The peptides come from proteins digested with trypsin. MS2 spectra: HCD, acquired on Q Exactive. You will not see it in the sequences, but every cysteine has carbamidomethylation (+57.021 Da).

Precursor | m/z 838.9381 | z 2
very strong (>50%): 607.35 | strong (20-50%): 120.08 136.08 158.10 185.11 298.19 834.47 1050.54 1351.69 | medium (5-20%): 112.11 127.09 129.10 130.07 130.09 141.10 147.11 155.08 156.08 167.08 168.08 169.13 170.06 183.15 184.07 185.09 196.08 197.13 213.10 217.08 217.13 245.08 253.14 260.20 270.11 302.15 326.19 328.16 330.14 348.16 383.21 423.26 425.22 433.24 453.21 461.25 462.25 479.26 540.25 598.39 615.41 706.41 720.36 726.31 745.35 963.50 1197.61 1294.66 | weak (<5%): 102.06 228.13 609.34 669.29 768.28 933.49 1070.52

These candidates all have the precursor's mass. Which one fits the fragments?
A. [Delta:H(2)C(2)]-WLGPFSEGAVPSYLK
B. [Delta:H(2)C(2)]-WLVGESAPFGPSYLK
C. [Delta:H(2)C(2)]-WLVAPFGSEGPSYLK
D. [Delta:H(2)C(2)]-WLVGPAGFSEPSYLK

Choose A, [Delta:H(2)C(2)]-WLGPFSEGAVPSYLK.

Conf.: fairly confident, 85%
Annotated peaks: 102.06 immonium E, 120.08 immonium F, 127.09 GP-CO internal, 129.10 y1-H2O, 130.09 y1-NH3, 136.08 immonium Y, 147.11 y1, 155.08 GP internal, 167.08 PS-H2O internal, 169.13 VP-CO internal, 185.09 PS internal, 185.11 a1, 197.13 VP internal, 213.10 b1, 217.08 SE internal, 228.13 GAV internal, 260.20 y2, 298.19 a2, 302.15 GPF internal, 326.19 b2, 330.14 PSY-H2O internal, 348.16 PSY internal, 383.21 b3, 423.26 y3, 462.25 b4-H2O, 607.35 y5, 706.41 y6, 834.47 y8, 963.50 y9, 1050.54 y10, 1070.52 b10, 1197.61 y11, 1294.66 y12, 1351.69 y13